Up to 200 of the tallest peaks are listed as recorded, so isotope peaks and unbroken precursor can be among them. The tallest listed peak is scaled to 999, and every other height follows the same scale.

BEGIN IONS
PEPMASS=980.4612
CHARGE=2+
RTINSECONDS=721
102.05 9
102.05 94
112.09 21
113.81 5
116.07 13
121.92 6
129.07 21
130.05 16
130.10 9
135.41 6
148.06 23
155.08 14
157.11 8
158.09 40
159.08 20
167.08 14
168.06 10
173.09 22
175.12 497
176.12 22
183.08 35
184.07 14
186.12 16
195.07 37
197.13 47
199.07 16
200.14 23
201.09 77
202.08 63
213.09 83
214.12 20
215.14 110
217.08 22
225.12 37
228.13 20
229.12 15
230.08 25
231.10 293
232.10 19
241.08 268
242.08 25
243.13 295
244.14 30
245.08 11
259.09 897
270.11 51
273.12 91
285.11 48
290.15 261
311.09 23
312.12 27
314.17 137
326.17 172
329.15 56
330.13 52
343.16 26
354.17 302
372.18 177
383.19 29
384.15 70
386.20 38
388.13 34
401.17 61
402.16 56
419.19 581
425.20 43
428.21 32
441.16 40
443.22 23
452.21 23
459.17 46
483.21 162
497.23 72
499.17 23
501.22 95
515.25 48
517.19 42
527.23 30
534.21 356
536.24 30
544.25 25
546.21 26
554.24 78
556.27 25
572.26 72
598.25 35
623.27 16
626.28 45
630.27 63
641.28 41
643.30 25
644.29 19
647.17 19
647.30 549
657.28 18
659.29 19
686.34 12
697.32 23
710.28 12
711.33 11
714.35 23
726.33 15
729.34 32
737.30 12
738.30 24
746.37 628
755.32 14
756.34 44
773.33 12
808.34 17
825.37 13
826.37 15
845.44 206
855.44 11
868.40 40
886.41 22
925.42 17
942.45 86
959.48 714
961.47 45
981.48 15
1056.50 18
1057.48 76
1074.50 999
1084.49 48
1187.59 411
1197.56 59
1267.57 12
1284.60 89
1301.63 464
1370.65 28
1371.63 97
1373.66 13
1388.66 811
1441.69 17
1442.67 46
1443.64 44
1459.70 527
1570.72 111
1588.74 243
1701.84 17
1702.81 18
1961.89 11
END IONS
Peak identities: y1 (175.12), y2 (290.15), y3 (419.19), y4 (534.21), y5 (647.30), y6 (746.37), y7 (845.44), y8 (959.48), y9 (1074.50), y10 (1187.59), y11 (1301.63), y12 (1388.66), y13 (1459.70), y14 (1588.74), y15 (1701.84), b2 (259.09), b3 (372.18), b4 (501.22), b5 (572.26), b6 (659.29), b7 (773.33), b8 (886.41), y1-H2O (157.11), y1-NH3 (158.09), y2-NH3 (273.12), y3-H2O (401.17), y3-NH3 (402.16), y4-NH3 (517.19), y5-NH3 (630.27), y6-NH3 (729.34), y8-NH3 (942.45), y9-H2O (1056.50), y9-NH3 (1057.48), y11-NH3 (1284.60), y12-H2O (1370.65), y12-NH3 (1371.63), y13-H2O (1441.69), y13-NH3 (1442.67), y14-H2O (1570.72), b2-H2O (241.08), b3-H2O (354.17), b4-H2O (483.21), b5-H2O (554.24), b6-H2O (641.28), b7-H2O (755.32), b8-H2O (868.40), a1 (102.05), a2 (231.10), int AS (159.08), int EA-CO (173.09), int EA-H2O (183.08), int SN-H2O (184.07), int NV-CO (186.12), int NI-CO (200.14), int EA (201.09), int SN (202.08), int NV (214.12), int EI-CO (215.14), int DE-CO (217.08), int EI-H2O (225.12), int NI (228.13), int ID (229.12), int DN (230.08), int EI (243.13), int DE (245.08), int IEA (314.17), int DNV (329.15), int NID (343.16), int ASNI (386.20), int DNVV (428.21), immonium R-NH3 (112.09), y1 isotope (176.12), a2 isotope (232.10), b2-H2O isotope (242.08), int EI isotope (244.14)
Potential peptides:
  EEIEASNIDNVVLDEDR - 0.99
Explained intensity: 86%

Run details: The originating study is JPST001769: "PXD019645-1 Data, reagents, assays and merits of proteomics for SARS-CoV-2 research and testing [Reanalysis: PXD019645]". The protein sample was treated with trypsin for digestion. MS used: Orbitrap Fusion Lumos.